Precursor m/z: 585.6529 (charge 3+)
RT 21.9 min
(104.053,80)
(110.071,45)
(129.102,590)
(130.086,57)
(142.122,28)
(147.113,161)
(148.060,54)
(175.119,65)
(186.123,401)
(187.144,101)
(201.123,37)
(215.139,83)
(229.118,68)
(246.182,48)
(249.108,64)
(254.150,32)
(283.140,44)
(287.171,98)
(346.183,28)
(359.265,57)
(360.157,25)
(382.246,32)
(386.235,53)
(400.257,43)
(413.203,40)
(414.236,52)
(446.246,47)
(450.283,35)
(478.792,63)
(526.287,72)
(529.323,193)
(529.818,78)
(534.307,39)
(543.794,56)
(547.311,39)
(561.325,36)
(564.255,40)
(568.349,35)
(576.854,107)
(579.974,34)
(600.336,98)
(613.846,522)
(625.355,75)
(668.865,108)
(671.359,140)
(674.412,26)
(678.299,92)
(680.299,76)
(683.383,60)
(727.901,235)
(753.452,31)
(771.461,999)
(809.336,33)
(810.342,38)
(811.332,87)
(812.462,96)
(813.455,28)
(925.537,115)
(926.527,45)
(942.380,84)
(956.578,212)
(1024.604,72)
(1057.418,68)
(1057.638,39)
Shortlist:
* DGKLDPVIGRASEIER (probable)
Modified residues: none | Elemental formula: C74H127N23O26 | Error: +2.6 ppm | Share of listed intensity explained: 17% | Backbone bonds with an ion: 5 of 15 | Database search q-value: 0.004 | Protein: ATPase AAA-2 domain protein (Amuc_0059, B2ULB6) | Protein's organism: Akkermansia muciniphila | Residues whose order the peaks leave open: G2-K3, P6-E15
Explained peaks:
  175.119 y1 +R
  613.846 y11 2+
  671.359 y12 2+ +D
  727.901 y13 2+ +L
  547.311 y15 3+ +GK
  414.236 b4
  283.140 b3-H2O
  579.974 precursor-NH3 3+
Looks chimeric with: LTGKPLSDLVK, 2+, precursor 585.86. Ions: y1 147.113, b2 215.139, y2 246.182, y3 359.265, b4 400.257, y5 561.325, y6 674.412, y7 771.461, b9 925.537, y9 956.578, b10 1024.604

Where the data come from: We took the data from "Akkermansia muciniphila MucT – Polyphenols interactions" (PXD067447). Source organism: Akkermansia muciniphila ATCC BAA-835. Digested with trypsin. Tandem mass spectra were obtained on Orbitrap Exploris 480 by means of HCD fragmentation.